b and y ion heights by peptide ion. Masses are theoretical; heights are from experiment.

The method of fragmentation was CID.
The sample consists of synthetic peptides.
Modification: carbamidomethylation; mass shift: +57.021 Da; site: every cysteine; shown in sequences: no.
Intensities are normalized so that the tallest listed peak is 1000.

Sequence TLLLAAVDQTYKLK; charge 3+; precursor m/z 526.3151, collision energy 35
215.14 66 = b2 / 260.20 1 = y2 / 276.18 1 = y4++ / 326.71 1 = y5++ / 328.22 18 = b3 /
390.73 2 = y6++ / 441.31 7 = b4 / 448.25 3 = y7++ / 497.78 6 = y8++ / 512.34 4 = b5 /
533.30 7 = y9++ / 551.36 2 = y4 / 568.82 37 = y10++ / 583.38 2 = b6 / 625.36 76 = y11++ /
652.40 2 = y5 / 682.45 1000 = b7 / 715.92 1 = b13++ / 738.45 14 = y13++ / 780.46 2 = y6 /
797.48 1 = b8 / 895.49 2 = y7 / 925.54 1 = b9 / 994.56 1 = y8 / 1026.58 1 = b10 /
1065.59 1 = y9 / 1136.63 1 = y10 / 1189.65 1 = b11

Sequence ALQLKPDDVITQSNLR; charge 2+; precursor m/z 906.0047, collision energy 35
288.20 2 = y2 / 313.19 87 = b3 / 402.25 3 = y3 / 426.27 62 = b4 / 441.24 1 = b8++ /
489.28 16 = y4 / 523.29 2 = y9++ / 547.32 2 = b10++ / 554.37 14 = b5 / 580.80 1 = y10++ /
617.34 15 = y5 / 629.33 4 = y11++ / 651.42 9 = b6 / 693.37 75 = y12++ / 705.39 2 = b13++ /
718.38 59 = y6 / 749.91 29 = y13++ / 762.41 1 = b14++ / 766.45 23 = b7 / 813.94 29 = y14++ /
818.95 4 = b15++ / 831.47 35 = y7 / 870.49 14 = y15++ / 881.47 51 = b8 / 930.54 100 = y8 /
980.54 10 = b9 / 1045.56 67 = y9 / 1093.63 25 = b10 / 1160.59 13 = y10 / 1194.67 8 = b11 /
1257.64 1000 = y11 / 1322.73 6 = b12 / 1385.74 70 = y12 / 1409.76 4 = b13 / 1498.82 23 = y13 /
1523.81 2 = b14 / 1626.88 1 = y14 / 1636.89 10 = b15

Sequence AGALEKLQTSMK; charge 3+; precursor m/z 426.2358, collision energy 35
129.07 63 = b2 / 139.58 2 = y2++ / 147.11 20 = y1 / 183.10 2 = y3++ / 200.10 106 = b3 /
233.62 6 = y4++ / 278.15 3 = y2 / 297.65 6 = y5++ / 313.19 63 = b4 / 342.21 17 = b7++ /
354.19 15 = y6++ / 365.19 14 = y3 / 406.24 41 = b8++ / 418.24 114 = y7++ / 442.23 16 = b5 /
456.76 3 = b9++ / 466.23 58 = y4 / 482.76 642 = y8++ / 500.28 8 = b10++ / 539.30 624 = y9++ /
565.80 45 = b11++ / 570.32 10 = b6 / 574.82 1000 = y10++ / 594.29 39 = y5 / 603.33 707 = y11++ /
683.41 10 = b7 / 707.38 16 = y6 / 811.47 1 = b8 / 835.47 4 = y7 / 964.51 1 = y8 /
999.55 1 = b10

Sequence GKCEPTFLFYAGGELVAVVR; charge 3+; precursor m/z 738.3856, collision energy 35
222.65 6 = y4++ / 272.18 30 = y5++ / 274.19 158 = y2 / 337.15 5 = b6++ / 346.15 47 = b3 /
373.26 336 = y3 / 393.25 27 = y7++ / 410.69 35 = b7++ / 444.29 634 = y4 / 450.27 43 = y9++ /
467.23 83 = b8++ / 475.20 83 = b4 / 540.76 193 = b9++ / 543.36 580 = y5 / 567.32 141 = y11++ /
572.25 232 = b5 / 622.29 345 = b10++ / 640.85 271 = y12++ / 656.45 557 = y6 / 657.81 921 = b11++ /
673.30 192 = b6 / 686.32 440 = b12++ / 697.40 198 = y13++ / 714.83 299 = b13++ / 779.36 394 = b14++ /
785.49 225 = y7 / 820.37 181 = b7 / 821.45 357 = y15++ / 835.90 655 = b15++ / 842.51 385 = y8 /
869.98 207 = y16++ / 885.43 870 = b16++ / 899.53 1000 = y9 / 920.95 706 = b17++ / 933.45 217 = b8 /
934.50 191 = y17++ / 970.48 945 = b18++ / 970.57 945 = y10 / 1014.52 87 = y18++ / 1020.02 270 = b19++ /
1078.56 43 = y19++ / 1080.52 166 = b9 / 1133.63 166 = y11 / 1243.58 58 = b10 / 1280.70 40 = y12 /
1314.62 41 = b11 / 1371.64 14 = b12 / 1428.66 3 = b13 / 1557.70 2 = b14 / 1641.90 4 = y15

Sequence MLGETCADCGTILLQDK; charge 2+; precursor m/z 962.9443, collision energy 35
302.15 28 = b3 / 390.20 276 = y3 / 431.20 109 = b4 / 444.26 19 = y8++ / 503.28 624 = y4 /
524.28 10 = y9++ / 532.24 96 = b5 / 616.37 1000 = y5 / 617.31 226 = y11++ / 692.27 121 = b6 /
697.33 88 = y12++ / 729.45 320 = y6 / 747.85 178 = y13++ / 763.31 176 = b7 / 812.37 121 = y14++ /
830.50 178 = y7 / 840.88 471 = y15++ / 878.34 455 = b8 / 887.52 614 = y8 / 897.42 222 = y16++ /
1038.37 127 = b9 / 1047.55 741 = y9 / 1095.39 68 = b10 / 1162.58 699 = y10 / 1196.44 124 = b11 /
1233.61 565 = y11 / 1309.52 311 = b12 / 1393.65 541 = y12 / 1422.61 312 = b13 / 1494.69 476 = y13 /
1535.69 244 = b14 / 1623.74 57 = y14 / 1663.75 133 = b15 / 1680.76 98 = y15 / 1778.78 49 = b16

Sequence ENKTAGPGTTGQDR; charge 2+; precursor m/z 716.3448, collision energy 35
244.09 74 = b2 / 290.15 8 = y2 / 367.68 15 = y7++ / 372.19 11 = b3 / 378.19 10 = b8++ /
416.20 11 = y8++ / 418.20 21 = y3 / 473.24 12 = b4 / 475.23 14 = y4 / 479.24 7 = b10++ /
480.23 5 = y10++ / 544.27 17 = b5 / 571.78 204 = b12++ / 576.27 15 = y5 / 594.80 58 = y12++ /
601.29 42 = b6 / 629.29 42 = b13++ / 677.32 40 = y6 / 698.35 1000 = b7 / 734.34 6 = y7 /
755.37 26 = b8 / 831.40 379 = y8 / 856.42 9 = b9 / 888.42 37 = y9 / 957.46 13 = b10 /
959.45 10 = y10 / 1014.49 7 = b11 / 1060.50 5 = y11 / 1142.54 21 = b12 / 1188.60 96 = y12 /
1257.57 23 = b13 / 1302.64 20 = y13

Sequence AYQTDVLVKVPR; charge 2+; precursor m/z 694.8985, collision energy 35
235.11 55 = b2 / 272.17 476 = y2 / 356.25 38 = y6++ / 363.17 130 = b3 / 371.24 681 = y3 /
405.78 98 = y7++ / 463.30 27 = y8++ / 464.21 123 = b4 / 499.34 1000 = y4 / 513.82 201 = y9++ /
559.32 38 = b10++ / 577.85 553 = y10++ / 579.24 231 = b5 / 598.40 862 = y5 / 659.38 326 = y11++ /
678.31 366 = b6 / 711.49 967 = y6 / 791.39 294 = b7 / 810.56 708 = y7 / 890.46 359 = b8 /
925.58 392 = y8 / 1018.56 79 = b9 / 1026.63 810 = y9 / 1117.63 731 = b10 / 1154.69 146 = y10 /
1214.68 39 = b11

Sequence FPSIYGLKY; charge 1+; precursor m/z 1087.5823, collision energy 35
310.18 9 = y2 / 332.16 3 = b3 / 423.26 6 = y3 / 445.24 20 = b4 / 480.28 70 = y4 /
608.31 123 = b5 / 643.34 293 = y5 / 665.33 165 = b6 / 756.43 148 = y6 / 778.41 502 = b7 /
843.46 206 = y7 / 906.51 1000 = b8 / 940.51 75 = y8

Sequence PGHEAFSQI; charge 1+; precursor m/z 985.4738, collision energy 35
292.14 17 = b3 / 421.18 156 = b4 / 492.22 272 = b5 / 494.26 4 = y4 / 565.30 15 = y5 /
639.29 555 = b6 / 694.34 26 = y6 / 726.32 333 = b7 / 831.40 418 = y7 / 854.38 1000 = b8 /
888.42 30 = y8